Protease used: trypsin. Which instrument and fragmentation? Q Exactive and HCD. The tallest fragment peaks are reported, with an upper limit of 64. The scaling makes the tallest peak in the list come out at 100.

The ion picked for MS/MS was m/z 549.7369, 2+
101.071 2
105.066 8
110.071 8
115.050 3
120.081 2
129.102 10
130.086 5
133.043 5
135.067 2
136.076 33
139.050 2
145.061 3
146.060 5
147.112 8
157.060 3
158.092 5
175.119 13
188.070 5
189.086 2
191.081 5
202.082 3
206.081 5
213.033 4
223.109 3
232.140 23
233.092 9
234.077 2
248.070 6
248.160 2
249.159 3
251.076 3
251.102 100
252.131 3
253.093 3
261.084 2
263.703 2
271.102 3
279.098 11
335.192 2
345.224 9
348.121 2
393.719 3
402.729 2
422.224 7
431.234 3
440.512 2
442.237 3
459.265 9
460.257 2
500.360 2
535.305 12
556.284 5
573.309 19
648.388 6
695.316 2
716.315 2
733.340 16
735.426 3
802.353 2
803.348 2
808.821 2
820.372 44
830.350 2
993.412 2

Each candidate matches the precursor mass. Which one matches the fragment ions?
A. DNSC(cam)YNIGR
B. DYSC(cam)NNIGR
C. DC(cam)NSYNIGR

Select B (DYSC(cam)NNIGR). b and y ions with a match: 4 for A, 8 for B and 4 for C.

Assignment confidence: very strong, 99%
Peak annotations:
* 133.043 = imm C(cam)
* 136.076 = imm Y
* 158.092 = y(1)-NH3
* 175.119 = y(1)
* 232.140 = y(2)
* 248.070 = internal SC(cam)
* 251.102 = a(2)
* 261.084 = b(2)-H2O
* 279.098 = b(2)
* 345.224 = y(3)
* 348.121 = b(3)-H2O
* 442.237 = y(4)-NH3
* 459.265 = y(4)
* 556.284 = y(5)-NH3
* 573.309 = y(5)
* 716.315 = y(6)-NH3
* 733.340 = y(6)
* 803.348 = y(7)-NH3
* 820.372 = y(7)